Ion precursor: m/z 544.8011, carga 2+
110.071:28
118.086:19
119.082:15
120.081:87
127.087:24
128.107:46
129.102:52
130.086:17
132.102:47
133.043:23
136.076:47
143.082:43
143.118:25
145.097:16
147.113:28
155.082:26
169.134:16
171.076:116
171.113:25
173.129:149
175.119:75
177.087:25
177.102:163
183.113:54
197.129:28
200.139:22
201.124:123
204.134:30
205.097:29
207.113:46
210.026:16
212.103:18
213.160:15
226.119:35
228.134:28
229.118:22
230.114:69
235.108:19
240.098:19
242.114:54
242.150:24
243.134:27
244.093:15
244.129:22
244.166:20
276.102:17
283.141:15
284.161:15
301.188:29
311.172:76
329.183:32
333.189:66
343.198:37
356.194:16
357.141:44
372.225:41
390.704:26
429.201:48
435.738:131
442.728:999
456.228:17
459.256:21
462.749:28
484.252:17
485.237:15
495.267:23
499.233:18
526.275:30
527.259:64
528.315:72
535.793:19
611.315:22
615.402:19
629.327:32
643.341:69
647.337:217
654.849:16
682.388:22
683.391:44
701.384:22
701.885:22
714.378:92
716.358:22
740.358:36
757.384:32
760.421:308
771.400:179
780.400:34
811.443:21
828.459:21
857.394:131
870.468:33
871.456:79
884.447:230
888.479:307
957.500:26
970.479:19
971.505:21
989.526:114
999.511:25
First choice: VTQLTREEL
Certainty: secure
Modified residues: none
Formula: C46H81N13O17
Calculated monoisotopic mass: 1087.5873 Da
Bonds covered: 6 of 8
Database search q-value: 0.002
Order taken from the database: T5-E7
Peaks accounted for: 132.102 = y1, 173.129 = a2, 183.113 = b2-H2O, 201.124 = b2, 243.134 = y2-H2O, 301.188 = a3, 311.172 = b3-H2O, 329.183 = b3, 343.198 = int(TQL), 435.738 = y7-H2O²⁺, 495.267 = y8²⁺, 535.793 = precursor-H2O²⁺, 629.327 = y5-H2O, 647.337 = y5, 682.388 = b6-NH3, 760.421 = y6, 828.459 = b7, 870.468 = y7-H2O, 871.456 = y7-NH3, 888.479 = y7, 957.500 = b8, 989.526 = y8

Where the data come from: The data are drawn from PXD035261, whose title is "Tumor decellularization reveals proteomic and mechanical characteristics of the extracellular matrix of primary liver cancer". The sample comes from Homo sapiens. The proteins were cleaved with trypsin. Recorded with HCD fragmentation (instrument: Orbitrap Fusion Lumos).